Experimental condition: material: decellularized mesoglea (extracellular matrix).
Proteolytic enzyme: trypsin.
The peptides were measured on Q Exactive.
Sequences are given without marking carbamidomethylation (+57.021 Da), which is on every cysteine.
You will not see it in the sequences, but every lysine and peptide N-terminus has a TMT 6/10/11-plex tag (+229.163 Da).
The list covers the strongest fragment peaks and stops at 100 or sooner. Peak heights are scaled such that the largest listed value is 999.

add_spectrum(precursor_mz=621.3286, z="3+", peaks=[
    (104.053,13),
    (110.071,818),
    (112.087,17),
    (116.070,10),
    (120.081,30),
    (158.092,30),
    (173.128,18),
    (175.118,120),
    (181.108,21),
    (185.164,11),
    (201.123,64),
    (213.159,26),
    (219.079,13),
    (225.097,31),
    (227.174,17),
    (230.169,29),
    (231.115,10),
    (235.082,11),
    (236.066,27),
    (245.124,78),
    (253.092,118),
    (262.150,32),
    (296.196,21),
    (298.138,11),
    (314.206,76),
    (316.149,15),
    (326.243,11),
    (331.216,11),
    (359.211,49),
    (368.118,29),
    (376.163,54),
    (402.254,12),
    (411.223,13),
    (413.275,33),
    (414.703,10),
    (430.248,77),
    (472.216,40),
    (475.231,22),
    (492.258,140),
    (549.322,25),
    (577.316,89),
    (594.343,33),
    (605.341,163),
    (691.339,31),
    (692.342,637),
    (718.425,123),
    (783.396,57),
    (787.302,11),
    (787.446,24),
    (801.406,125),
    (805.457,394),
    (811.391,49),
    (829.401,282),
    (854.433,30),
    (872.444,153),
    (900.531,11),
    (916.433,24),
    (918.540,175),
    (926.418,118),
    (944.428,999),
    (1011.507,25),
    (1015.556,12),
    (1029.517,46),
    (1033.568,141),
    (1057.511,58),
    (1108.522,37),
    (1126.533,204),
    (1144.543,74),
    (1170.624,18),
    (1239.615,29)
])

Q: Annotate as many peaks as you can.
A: 175.118: y1 +R; 262.150: y2 +S; 492.258: y4 +VM; 605.341: y5 +I; 718.425: y6 +L; 805.457: y7 +S; 918.540: y8 +I; 1033.568: y9 +D; 1170.624: y10 +H; 359.211: b1 +E; 430.248: b2 +A; 577.316: b3 +F; 692.342: b4 +D; 829.401: b5 +H; 944.428: b6 +D; 1057.511: b7 +I; 1144.543: b8 +S; 158.092: y1-17; 245.124: y2-17; 376.163: y3-17; 475.231: y4-17; 787.446: y7-18; 900.531: y8-18; 1015.556: y9-18; 811.391: b5-18; 926.418: b6-18; 1126.533: b8-18; 1239.615: b9-18; 331.216: a1; 402.254: a2; 549.322: a3; 801.406: a5; 916.433: a6; 1029.517: a7; 173.128: internal IS-28; 185.164: internal IV-28; 201.123: internal IS; 213.159: internal IV; 219.079: internal MS; 225.097: internal DH-28; 227.174: internal LI; 231.115: internal VM; 253.092: internal DH; 296.196: internal ISL-18; 298.138: internal DIS-18; 314.206: internal ISL; 316.149: internal DIS; 326.243: internal LIV; 368.118: internal DHD; 413.275: internal SLIV; 104.053: M immonium; 110.071: H immonium; 112.087: R-17 immonium; 120.081: F immonium; 230.169: cleaved tag

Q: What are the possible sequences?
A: EAFDHDISLIVMSR
Confidence: confident
Also possible: none found

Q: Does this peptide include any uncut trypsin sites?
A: Zero missed sites.

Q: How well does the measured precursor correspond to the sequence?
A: Calc. m/z 621.3275, error +1.8 ppm.

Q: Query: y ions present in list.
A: y1, y2, y4, y5, y6, y7, y8, y9 and y10.